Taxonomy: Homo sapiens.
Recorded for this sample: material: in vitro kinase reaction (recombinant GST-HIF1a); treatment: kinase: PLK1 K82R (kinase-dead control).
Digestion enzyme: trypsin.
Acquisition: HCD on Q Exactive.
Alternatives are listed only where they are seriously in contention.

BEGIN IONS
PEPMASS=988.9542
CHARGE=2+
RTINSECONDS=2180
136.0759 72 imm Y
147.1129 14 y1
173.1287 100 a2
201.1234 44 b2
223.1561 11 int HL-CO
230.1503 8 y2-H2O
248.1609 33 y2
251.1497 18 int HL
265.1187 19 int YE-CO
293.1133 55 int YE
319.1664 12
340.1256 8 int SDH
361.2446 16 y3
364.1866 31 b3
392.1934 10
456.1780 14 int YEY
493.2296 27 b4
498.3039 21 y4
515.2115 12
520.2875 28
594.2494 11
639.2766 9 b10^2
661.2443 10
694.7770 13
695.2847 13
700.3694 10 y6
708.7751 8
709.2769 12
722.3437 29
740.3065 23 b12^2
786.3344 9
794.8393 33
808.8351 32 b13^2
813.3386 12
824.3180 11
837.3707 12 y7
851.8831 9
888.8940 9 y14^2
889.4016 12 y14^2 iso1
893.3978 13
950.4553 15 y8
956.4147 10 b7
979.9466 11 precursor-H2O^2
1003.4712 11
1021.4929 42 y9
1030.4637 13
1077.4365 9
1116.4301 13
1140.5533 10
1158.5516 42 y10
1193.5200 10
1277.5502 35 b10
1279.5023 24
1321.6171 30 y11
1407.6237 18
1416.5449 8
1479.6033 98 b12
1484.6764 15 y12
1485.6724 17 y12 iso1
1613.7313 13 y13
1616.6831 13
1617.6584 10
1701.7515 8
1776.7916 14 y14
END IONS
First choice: SIYEYYHALDSDHLTK with a sodium ion in place of a proton (+21.982 Da); the site is not settled - 0.90
Protein match: Hypoxia-inducible factor 1-alpha (HIF1A, Q16665)